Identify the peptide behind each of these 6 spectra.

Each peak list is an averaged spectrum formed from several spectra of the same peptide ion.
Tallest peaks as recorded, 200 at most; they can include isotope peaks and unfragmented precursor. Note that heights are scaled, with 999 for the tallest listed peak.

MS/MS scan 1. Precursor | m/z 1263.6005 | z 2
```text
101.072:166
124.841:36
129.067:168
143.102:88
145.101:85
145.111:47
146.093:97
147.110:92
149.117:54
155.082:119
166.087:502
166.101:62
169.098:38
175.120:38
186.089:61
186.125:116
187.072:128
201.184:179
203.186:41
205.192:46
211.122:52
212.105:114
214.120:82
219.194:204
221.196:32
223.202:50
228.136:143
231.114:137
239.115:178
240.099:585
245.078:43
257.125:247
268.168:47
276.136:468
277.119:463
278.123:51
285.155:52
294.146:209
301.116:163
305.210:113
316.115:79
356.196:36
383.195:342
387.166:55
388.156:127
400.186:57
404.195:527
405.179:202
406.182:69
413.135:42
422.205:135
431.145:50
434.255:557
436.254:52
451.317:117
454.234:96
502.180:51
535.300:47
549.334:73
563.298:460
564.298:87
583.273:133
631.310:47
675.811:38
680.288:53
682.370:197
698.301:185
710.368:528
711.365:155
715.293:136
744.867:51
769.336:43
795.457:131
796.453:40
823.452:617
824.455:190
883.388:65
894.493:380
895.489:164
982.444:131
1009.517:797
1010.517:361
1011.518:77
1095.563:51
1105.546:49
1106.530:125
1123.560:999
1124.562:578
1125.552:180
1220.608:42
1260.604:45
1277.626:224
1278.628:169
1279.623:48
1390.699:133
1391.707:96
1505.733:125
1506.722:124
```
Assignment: (itraq8)-EEFLADNPGIDAEDANVQQF, probability 0.99
Intensity explained: 78%; Order not fixed by the main ion series: A12-V17
Ions assigned: 166.087 y1 | 294.146 y2 | 422.205 y3 | 434.255 b1 | 563.298 b2 | 710.368 b3 | 823.452 b4 | 894.493 b5 | 1009.517 b6 | 1123.560 b7 | 1220.608 b8 | 1277.626 b9 | 1390.699 b10 | 1505.733 b11 | 276.136 y2-H2O | 277.119 y2-NH3 | 404.195 y3-H2O | 405.179 y3-NH3 | 1105.546 b7-H2O | 1106.530 b7-NH3 | 1260.604 b9-NH3 | 535.300 a2 | 682.370 a3 | 795.457 a4 | 1095.563 a7 | 155.082 int(PG) | 186.089 int(AN) | 186.125 int(NV-CO) | 187.072 int(AD) | 212.105 int(NP) | 214.120 int(NV) | 228.136 int(VQ) | 245.078 int(ED) | 257.125 int(QQ) | 268.168 int(PGI) | 285.155 int(ANV) | 301.116 int(ADN) | 316.115 int(DAE) | 356.196 int(VQQ) | 383.195 int(PGID) | 400.186 int(DANV) | 431.145 int(DAED) | 454.234 int(PGIDA) | 583.273 int(PGIDAE) | 101.072 Q immonium | 305.210 tag ion | 278.123 y2-NH3 isotope | 406.182 y3-NH3 isotope | 564.298 b2 isotope | 711.365 b3 isotope | 796.453 a4 isotope | 824.455 b4 isotope | 895.489 b5 isotope | 1010.517 b6 isotope | 1011.518 b6 2nd isotope | 1124.562 b7 isotope | 1125.552 b7 2nd isotope | 1278.628 b9 isotope | 1279.623 b9 2nd isotope | 1391.707 b10 isotope | 1506.722 b11 isotope

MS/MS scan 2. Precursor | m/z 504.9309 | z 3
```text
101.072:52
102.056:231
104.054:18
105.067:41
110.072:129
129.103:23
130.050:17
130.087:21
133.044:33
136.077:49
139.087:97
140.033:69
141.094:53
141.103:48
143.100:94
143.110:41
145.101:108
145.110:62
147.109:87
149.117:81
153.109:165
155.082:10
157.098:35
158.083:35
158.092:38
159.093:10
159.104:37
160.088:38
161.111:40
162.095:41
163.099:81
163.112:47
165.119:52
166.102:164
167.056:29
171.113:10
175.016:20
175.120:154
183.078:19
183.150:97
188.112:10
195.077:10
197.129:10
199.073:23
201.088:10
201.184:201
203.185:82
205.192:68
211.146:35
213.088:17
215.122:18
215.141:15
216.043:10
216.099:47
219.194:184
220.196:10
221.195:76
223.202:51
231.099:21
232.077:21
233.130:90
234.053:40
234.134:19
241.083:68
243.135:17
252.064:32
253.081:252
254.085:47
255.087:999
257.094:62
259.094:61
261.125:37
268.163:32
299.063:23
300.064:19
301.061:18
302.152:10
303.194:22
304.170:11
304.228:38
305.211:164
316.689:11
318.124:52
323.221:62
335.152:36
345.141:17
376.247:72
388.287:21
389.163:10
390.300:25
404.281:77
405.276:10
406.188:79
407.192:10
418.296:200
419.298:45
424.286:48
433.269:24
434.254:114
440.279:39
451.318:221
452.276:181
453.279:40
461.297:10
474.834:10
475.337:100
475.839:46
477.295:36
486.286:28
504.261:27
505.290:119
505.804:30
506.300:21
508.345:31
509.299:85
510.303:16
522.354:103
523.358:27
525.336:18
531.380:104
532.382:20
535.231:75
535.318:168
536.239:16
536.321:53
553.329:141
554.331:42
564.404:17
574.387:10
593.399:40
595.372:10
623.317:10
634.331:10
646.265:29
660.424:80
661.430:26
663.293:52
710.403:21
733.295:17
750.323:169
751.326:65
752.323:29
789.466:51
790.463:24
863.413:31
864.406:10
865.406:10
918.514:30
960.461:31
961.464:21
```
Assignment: (itraq8)-FTPLSQEAC(cam)R, probability 0.99
Intensity explained: 24%; Order not fixed by the main ion series: none
Ions assigned: 175.120 y1 | 335.152 y2 | 406.188 y3 | 535.231 y4 | 663.293 y5 | 750.323 y6 | 863.413 y7 | 960.461 y8 | 452.276 b1 | 553.329 b2 | 158.092 y1-NH3 | 318.124 y2-NH3 | 389.163 y3-NH3 | 646.265 y5-NH3 | 733.295 y6-NH3 | 535.318 b2-H2O | 424.286 a1 | 525.336 a2 | 101.072 Q immonium | 102.056 E immonium | 133.044 C(cam) immonium | 305.211 tag ion | 159.093 y1-NH3 isotope | 407.192 y3 isotope | 453.279 b1 isotope | 536.239 y4 isotope | 536.321 b2-H2O isotope | 554.331 b2 isotope | 751.326 y6 isotope | 752.323 y6 2nd isotope | 864.406 y7 isotope | 865.406 y7 2nd isotope | 961.464 y8 isotope

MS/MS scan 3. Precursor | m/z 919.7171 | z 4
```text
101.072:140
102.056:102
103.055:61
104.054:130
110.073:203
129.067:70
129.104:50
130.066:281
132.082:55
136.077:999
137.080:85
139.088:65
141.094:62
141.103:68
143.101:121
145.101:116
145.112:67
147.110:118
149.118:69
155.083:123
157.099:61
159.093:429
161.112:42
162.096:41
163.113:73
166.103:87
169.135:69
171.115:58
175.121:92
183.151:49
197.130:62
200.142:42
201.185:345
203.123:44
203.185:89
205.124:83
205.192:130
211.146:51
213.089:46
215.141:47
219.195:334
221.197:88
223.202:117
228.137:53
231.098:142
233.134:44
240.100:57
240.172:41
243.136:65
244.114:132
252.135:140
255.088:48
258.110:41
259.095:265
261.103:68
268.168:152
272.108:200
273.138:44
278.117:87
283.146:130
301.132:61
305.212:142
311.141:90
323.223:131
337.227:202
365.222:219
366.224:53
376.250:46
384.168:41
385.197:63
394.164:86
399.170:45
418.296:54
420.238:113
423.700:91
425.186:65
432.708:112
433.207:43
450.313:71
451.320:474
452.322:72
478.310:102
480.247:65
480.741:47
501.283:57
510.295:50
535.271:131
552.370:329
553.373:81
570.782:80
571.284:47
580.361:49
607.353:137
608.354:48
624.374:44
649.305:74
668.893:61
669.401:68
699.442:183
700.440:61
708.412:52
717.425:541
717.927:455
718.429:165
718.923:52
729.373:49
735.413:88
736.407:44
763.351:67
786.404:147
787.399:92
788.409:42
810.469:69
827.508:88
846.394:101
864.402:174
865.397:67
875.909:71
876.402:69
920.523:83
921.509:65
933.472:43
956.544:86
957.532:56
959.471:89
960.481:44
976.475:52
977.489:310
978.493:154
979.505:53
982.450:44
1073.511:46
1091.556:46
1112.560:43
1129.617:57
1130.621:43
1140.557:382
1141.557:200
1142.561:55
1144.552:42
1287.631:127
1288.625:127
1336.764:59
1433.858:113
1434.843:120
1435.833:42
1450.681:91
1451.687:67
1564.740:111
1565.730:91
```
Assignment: (itraq8)-DDNNTLYFYNWTEYVPPGLLEQFTK(itraq8), probability 0.99
Intensity explained: 60%; Order not fixed by the main ion series: W11-V15, P17-L20
Ions assigned: 451.320 y1 | 552.370 y2 | 699.442 y3 | 827.508 y4 | 956.544 y5 | 1336.764 y9 | 668.893 y9++ | 1433.858 y10 | 717.425 y10++ | 420.238 b1 | 535.271 b2 | 649.305 b3 | 763.351 b4 | 864.402 b5 | 977.489 b6 | 1140.557 b7 | 1287.631 b8 | 1450.681 b9 | 1564.740 b10 | 268.168 y2-NH3++ | 810.469 y4-NH3 | 708.412 y10-H2O++ | 846.394 b5-H2O | 959.471 b6-H2O | 1112.560 a7 | 155.083 int(PG) | 169.135 int(VP-CO) | 171.115 int(GL) | 197.130 int(VP) | 213.089 int(TE-H2O) | 215.141 int(TL) | 231.098 int(TE) | 240.100 int(EQ-H2O) | 243.136 int(LE) | 252.135 int(PPG) | 258.110 int(EQ) | 273.138 int(NW-CO) | 278.117 int(YN) | 283.146 int(YF-CO) | 301.132 int(NW) | 311.141 int(YF) | 365.222 int(PPGL) | 394.164 int(TEY) | 425.186 int(FYN) | 478.310 int(PPGLL) | 510.295 int(PGLLE) | 607.353 int(PPGLLE) | 101.072 Q immonium | 102.056 E immonium | 136.077 Y immonium | 159.093 W immonium | 305.212 tag ion | 137.080 Y immonium isotope | 366.224 int(PPGL) isotope | 452.322 y1 isotope | 553.373 y2 isotope | 608.354 int(PPGLLE) isotope | 669.401 y9++ isotope | 700.440 y3 isotope | 717.927 y10++ isotope | 718.429 y10++ 2nd isotope | 718.923 y10++ 3rd isotope | 865.397 b5 isotope | 957.532 y5 isotope | 960.481 b6-H2O isotope | 978.493 b6 isotope | 979.505 b6 2nd isotope | 1141.557 b7 isotope | 1142.561 b7 2nd isotope | 1288.625 b8 isotope | 1434.843 y10 isotope | 1435.833 y10 2nd isotope | 1451.687 b9 isotope | 1565.730 b10 isotope

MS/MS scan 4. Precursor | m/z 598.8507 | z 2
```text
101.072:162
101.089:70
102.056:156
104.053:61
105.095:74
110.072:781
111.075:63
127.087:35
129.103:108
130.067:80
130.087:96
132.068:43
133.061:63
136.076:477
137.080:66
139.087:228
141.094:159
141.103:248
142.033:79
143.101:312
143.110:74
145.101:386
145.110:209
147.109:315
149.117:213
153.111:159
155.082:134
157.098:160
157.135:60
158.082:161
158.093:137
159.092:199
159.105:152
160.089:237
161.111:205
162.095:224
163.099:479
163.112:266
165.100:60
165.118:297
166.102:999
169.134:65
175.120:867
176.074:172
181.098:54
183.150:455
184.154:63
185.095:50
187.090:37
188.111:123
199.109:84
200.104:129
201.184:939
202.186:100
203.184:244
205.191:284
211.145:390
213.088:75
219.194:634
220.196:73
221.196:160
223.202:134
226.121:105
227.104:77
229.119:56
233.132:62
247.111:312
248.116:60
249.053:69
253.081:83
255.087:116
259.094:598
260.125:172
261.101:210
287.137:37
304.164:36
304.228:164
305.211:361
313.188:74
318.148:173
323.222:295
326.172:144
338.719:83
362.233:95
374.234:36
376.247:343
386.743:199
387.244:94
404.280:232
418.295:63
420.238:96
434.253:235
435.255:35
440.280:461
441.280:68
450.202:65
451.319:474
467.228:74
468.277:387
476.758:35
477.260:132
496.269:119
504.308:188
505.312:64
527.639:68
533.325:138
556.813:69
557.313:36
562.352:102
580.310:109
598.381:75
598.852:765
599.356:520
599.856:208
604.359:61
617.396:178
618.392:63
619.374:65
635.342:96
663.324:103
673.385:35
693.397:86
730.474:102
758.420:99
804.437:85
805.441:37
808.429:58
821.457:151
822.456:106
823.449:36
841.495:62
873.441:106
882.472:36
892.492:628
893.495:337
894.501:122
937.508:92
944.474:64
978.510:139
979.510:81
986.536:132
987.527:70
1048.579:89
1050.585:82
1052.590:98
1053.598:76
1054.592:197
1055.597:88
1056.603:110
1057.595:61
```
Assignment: (itraq8)-AQLLYER, probability 0.90
Intensity explained: 21%; Order not fixed by the main ion series: none
Ions assigned: 175.120 y1 | 304.164 y2 | 467.228 y3 | 580.310 y4 | 693.397 y5 | 821.457 y6 | 376.247 b1 | 504.308 b2 | 617.396 b3 | 730.474 b4 | 158.093 y1-NH3 | 287.137 y2-NH3 | 450.202 y3-NH3 | 804.437 y6-NH3 | 598.852 precursor++ | 101.072 Q immonium | 102.056 E immonium | 136.076 Y immonium | 305.211 tag ion | 137.080 Y immonium isotope | 505.312 b2 isotope | 599.356 precursor++ isotope | 599.856 precursor++ 2nd isotope | 618.392 b3 isotope | 805.441 y6-NH3 isotope | 822.456 y6 isotope | 823.449 y6 2nd isotope

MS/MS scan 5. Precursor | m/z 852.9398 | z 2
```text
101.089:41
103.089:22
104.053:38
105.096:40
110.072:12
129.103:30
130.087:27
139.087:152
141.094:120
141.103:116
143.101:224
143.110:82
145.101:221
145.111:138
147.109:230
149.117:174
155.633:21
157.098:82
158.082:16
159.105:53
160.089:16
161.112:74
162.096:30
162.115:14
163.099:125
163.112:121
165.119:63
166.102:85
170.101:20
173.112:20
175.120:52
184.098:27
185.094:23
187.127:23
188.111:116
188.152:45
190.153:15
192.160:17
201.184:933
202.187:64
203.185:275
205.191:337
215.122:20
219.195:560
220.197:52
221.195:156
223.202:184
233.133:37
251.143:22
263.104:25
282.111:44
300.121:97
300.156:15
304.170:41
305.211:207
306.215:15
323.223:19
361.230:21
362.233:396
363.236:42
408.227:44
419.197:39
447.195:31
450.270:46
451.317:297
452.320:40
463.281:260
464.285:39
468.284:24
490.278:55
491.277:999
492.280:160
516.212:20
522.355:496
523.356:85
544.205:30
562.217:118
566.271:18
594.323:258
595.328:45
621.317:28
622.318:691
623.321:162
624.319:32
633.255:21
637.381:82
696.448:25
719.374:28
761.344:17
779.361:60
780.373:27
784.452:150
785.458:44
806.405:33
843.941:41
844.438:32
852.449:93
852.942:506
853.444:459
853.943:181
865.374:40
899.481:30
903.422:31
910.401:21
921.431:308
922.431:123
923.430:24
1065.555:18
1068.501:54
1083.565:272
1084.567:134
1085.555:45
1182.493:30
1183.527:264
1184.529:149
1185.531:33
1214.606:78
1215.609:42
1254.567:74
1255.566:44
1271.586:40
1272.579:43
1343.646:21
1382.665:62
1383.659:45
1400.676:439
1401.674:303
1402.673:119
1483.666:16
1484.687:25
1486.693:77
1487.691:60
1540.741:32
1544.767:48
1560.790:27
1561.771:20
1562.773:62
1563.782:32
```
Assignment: (itraq8)-GEMPSDFDAK(itraq8), probability 0.99
Intensity explained: 52%; Order not fixed by the main ion series: none
Ions assigned: 451.317 y1 | 522.355 y2 | 637.381 y3 | 784.452 y4 | 899.481 y5 | 1083.565 y7 | 1214.606 y8 | 1343.646 y9 | 362.233 b1 | 491.277 b2 | 622.318 b3 | 719.374 b4 | 806.405 b5 | 921.431 b6 | 1068.501 b7 | 1183.527 b8 | 1254.567 b9 | 1065.555 y7-H2O | 903.422 b6-H2O | 463.281 a2 | 594.323 a3 | 843.941 precursor-H2O++ | 852.942 precursor++ | 157.098 int(PS-CO) | 185.094 int(PS) | 263.104 int(DF) | 282.111 int(PSD-H2O) | 300.121 int(PSD) | 447.195 int(PSDF) | 562.217 int(PSDFD) | 633.255 int(PSDFDA) | 104.053 M immonium | 305.211 tag ion | 306.215 tag ion isotope | 363.236 b1 isotope | 452.320 y1 isotope | 464.285 a2 isotope | 492.280 b2 isotope | 523.356 y2 isotope | 595.328 a3 isotope | 623.321 b3 isotope | 624.319 b3 2nd isotope | 785.458 y4 isotope | 844.438 precursor-H2O++ isotope | 853.444 precursor++ isotope | 853.943 precursor++ 2nd isotope | 922.431 b6 isotope | 923.430 b6 2nd isotope | 1084.567 y7 isotope | 1085.555 y7 2nd isotope | 1184.529 b8 isotope | 1185.531 b8 2nd isotope | 1215.609 y8 isotope | 1255.566 b9 isotope

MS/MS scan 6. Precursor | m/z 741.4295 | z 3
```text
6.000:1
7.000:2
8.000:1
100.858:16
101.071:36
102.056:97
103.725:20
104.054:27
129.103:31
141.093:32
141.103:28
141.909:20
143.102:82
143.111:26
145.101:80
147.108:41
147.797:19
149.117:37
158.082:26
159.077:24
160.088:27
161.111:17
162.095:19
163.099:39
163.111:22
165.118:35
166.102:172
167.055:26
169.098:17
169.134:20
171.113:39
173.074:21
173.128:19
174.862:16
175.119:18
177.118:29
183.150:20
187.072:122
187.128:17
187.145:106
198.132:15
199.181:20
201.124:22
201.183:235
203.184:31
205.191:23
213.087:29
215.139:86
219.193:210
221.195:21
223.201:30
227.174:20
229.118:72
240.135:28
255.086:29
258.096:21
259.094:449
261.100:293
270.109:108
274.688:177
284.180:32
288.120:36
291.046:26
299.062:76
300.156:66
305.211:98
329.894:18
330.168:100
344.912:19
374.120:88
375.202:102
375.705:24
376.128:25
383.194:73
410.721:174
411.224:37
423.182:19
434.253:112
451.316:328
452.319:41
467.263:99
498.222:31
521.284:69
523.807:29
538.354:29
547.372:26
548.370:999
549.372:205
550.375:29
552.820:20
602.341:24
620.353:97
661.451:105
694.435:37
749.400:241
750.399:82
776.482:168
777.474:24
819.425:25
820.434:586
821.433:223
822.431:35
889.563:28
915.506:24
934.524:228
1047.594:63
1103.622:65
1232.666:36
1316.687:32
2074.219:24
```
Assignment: (itraq8)-ESVEAILGETLDLPK(itraq8), probability 0.99
Intensity explained: 49%; Order not fixed by the main ion series: I6-G8
Ions assigned: 451.316 y1 | 548.370 y2 | 274.688 y2++ | 661.451 y3 | 776.482 y4 | 889.563 y5 | 434.253 b1 | 521.284 b2 | 620.353 b3 | 749.400 b4 | 820.434 b5 | 1103.622 b8 | 1232.666 b9 | 602.341 b3-H2O | 915.506 b6-H2O | 270.109 int(GET-H2O) | 288.120 int(GET) | 300.156 int(VEA) | 330.168 int(TLD) | 102.056 E immonium | 305.211 tag ion | 452.319 y1 isotope | 549.372 y2 isotope | 550.375 y2 2nd isotope | 750.399 b4 isotope | 777.474 y4 isotope | 821.433 b5 isotope | 822.431 b5 2nd isotope

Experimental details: The sample was prepared from Escherichia coli. These are HCD spectra.